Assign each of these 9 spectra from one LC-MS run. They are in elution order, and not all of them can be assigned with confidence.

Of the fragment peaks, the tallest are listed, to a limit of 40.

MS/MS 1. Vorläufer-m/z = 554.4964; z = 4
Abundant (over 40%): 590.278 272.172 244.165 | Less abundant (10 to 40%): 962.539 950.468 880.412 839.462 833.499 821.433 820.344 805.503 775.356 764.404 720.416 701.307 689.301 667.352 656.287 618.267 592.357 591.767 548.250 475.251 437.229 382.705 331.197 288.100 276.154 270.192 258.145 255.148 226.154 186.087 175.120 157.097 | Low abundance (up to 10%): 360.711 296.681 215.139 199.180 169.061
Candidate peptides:
- WLHSGRGDDASEEGQN(deam)GSSPK [very likely, 90%]
Modifications: deamidation on N16 | Elemental formula: C90H135N29O37 | Calculated mass: 2213.9574 Da | Intensity explained: 49% | Backbone bonds with an ion: 9 of 20 | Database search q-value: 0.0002 | Protein's organism: Mus musculus
Identified fragments: 157.097: y3-H2O^2 | 186.087: internal GQ | 226.154: y2-H2O | 244.165: y2 | 272.172: a2 | 331.197: y3 | 437.229: b3 | 475.251: y5 | 548.250: b10^2 | 590.278: y6 | 591.767: b11^2 | 656.287: b12^2 | 701.307: y7-NH3 | 775.356: y8

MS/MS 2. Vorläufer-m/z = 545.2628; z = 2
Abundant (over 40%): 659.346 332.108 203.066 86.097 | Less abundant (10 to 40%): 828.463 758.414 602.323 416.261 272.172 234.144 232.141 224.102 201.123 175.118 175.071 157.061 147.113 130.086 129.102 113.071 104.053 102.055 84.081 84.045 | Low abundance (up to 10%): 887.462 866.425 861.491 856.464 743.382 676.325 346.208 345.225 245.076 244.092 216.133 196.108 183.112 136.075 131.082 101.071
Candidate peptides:
- SDEVGGEALGR [near certain, 99%]
Modifications: none | Elemental formula: C43H72N14O19 | Calculated mass: 1088.5098 Da | Intensity explained: 55% | Backbone bonds with an ion: 8 of 10 | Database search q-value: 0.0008
Identified fragments: 84.045: imm(E-H2O) | 86.097: imm(L/I) | 102.055: imm(E) | 175.071: a2 | 175.118: y1 | 203.066: b2 | 232.141: y2 | 244.092: internal GGE | 245.076: internal DE | 332.108: b3 | 345.225: y3 | 416.261: y4 | 602.323: y6 | 659.346: y7 | 758.414: y8 | 887.462: y9

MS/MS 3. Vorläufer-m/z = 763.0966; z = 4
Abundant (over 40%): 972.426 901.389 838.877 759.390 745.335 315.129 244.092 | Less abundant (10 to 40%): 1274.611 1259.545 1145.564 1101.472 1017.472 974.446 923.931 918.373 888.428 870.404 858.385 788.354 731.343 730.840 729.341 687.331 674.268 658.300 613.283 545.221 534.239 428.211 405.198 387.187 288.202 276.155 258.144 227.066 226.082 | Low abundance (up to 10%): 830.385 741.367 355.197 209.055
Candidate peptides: unknown

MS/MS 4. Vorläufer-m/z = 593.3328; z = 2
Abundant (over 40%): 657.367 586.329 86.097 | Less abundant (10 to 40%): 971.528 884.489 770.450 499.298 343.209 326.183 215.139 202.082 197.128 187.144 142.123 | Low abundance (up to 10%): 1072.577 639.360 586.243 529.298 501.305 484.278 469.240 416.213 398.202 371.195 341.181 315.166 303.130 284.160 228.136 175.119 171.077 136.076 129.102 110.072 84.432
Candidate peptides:
- LTSNLASGVPAR [near certain, 99%]
Modifications: none | Elemental formula: C50H88N16O17 | Calculated mass: 1184.6513 Da | Intensity explained: 93% | Backbone bonds with an ion: 9 of 11 | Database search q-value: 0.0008 | Protein's organism: Mus musculus
Identified fragments: 86.097: imm(L/I) | 175.119: y1 | 187.144: a2 | 197.128: b2-H2O | 202.082: internal SN | 215.139: b2 | 228.136: internal NL | 284.160: b3-H2O | 303.130: internal TSN | 315.166: internal SNL | 326.183: y3-NH3 | 341.181: internal SGVP | 343.209: y3 | 398.202: b4-H2O | 416.213: b4 | 499.298: y5 | 501.305: a5 | 529.298: b5 | 586.329: y6 | 639.360: y7-H2O | 657.367: y7 | 770.450: y8 | 884.489: y9 | 971.528: y10 | 1072.577: y11

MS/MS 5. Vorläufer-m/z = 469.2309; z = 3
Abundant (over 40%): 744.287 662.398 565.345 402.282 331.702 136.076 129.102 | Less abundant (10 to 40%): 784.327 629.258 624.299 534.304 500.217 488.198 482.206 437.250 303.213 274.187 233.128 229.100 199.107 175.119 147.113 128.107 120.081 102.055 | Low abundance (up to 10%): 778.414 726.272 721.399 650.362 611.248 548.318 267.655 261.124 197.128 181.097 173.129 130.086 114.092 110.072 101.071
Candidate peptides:
- C(pyrocam)LKDEDPYVRK [likely, 70%]
Identified fragments: 102.055: imm(E) | 129.102: y1-H2O | 130.086: y1-NH3 | 136.076: imm(Y) | 147.113: y1 | 229.100: a2 | 233.128: internal PY-CO | 261.124: internal PY | 303.213: y2 | 331.702: y5^2 | 402.282: y3 | 482.206: b4-H2O | 488.198: internal KDED | 500.217: b4 | 548.318: y4-NH3 | 565.345: y4 | 611.248: b5-H2O | 629.258: b5 | 662.398: y5 | 726.272: b6-H2O | 744.287: b6

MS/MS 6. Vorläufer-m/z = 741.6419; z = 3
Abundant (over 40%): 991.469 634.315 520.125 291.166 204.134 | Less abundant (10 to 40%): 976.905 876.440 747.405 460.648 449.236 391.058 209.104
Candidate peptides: no peptide assigned

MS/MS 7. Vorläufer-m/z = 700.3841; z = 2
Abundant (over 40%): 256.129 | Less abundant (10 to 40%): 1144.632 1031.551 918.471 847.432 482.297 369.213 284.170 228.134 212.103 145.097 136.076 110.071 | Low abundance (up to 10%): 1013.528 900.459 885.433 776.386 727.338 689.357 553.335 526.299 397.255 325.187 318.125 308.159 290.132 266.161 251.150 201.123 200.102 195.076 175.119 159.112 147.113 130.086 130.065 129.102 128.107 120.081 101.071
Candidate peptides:
- (+26)-TQILAASYELHK [very likely, 85%]
Modifications: an acetaldehyde adduct on the N-terminus | Calculated mass: 1398.7507 Da | Intensity explained: 74% | Backbone bonds with an ion: 10 of 11 | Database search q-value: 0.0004 | Protein's organism: Mus musculus
Identified fragments: 101.071: imm(Q) | 110.071: imm(H) | 129.102: y1-H2O | 130.086: y1-NH3 | 136.076: imm(Y) | 147.113: y1 | 228.134: a2 | 251.150: internal LH | 256.129: b2 | 266.161: y2-H2O | 284.170: y2 | 369.213: b3 | 397.255: y3 | 482.297: b4 | 526.299: y4 | 553.335: b5 | 689.357: y5 | 776.386: y6 | 847.432: y7 | 900.459: y8-H2O | 918.471: y8 | 1013.528: y9-H2O | 1031.551: y9 | 1144.632: y10

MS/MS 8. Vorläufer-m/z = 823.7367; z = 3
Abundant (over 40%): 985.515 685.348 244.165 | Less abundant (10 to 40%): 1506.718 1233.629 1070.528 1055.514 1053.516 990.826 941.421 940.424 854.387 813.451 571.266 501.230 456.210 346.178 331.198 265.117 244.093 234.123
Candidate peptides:
- ASENVVTYVSWYQQ(deam)KPEQSPK [likely, 70%]
- ASENVVTYVSWYQ(deam)QKPEQSPK [long shot, 15%]
The doubt is over which residue is modified.
Protein's organism: Mus musculus
Identified fragments under the best match: 244.093: internal EN | 244.165: y2 | 265.117: internal TY | 331.198: y3 | 501.230: b5 | 571.266: y5-NH3 | 685.348: y6 | 813.451: y7 | 1053.516: y9-NH3 | 1070.528: y9 | 1233.629: y10 | 1506.718: y12

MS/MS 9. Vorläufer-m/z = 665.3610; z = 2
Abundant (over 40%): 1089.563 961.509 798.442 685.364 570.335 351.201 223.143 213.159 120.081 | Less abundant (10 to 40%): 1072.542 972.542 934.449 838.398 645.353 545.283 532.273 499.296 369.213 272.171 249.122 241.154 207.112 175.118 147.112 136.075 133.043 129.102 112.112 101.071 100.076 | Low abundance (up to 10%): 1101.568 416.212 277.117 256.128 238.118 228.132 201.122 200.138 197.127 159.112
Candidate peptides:
- (+26)-ITQYLDAGGIPR [very likely, 85%]
Modifications: an acetaldehyde adduct on the N-terminus | Calculated mass: 1328.7089 Da | Intensity explained: 70% | Backbone bonds with an ion: 8 of 11 | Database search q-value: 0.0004 | Protein's organism: Mus musculus
Identified fragments: 101.071: imm(Q) | 112.112: a1 | 136.075: imm(Y) | 175.118: y1 | 213.159: a2 | 223.143: b2-H2O | 228.132: internal GGI | 241.154: b2 | 272.171: y2 | 351.201: b3-H2O | 369.213: b3 | 499.296: y5 | 532.273: b4 | 545.283: y10^2 | 570.335: y6 | 645.353: b5 | 685.364: y7 | 798.442: y8 | 961.509: y9 | 1072.542: y10-NH3 | 1089.563: y10

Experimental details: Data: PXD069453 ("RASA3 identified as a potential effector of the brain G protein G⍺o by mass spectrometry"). Sample species: Mus musculus. Experimental condition: material: whole brain lysate immunoprecipitate; treatment: control IgG IP; extract: gel plug in-gel tryptic digest. Cleaved with trypsin. Measured on Q Exactive Plus.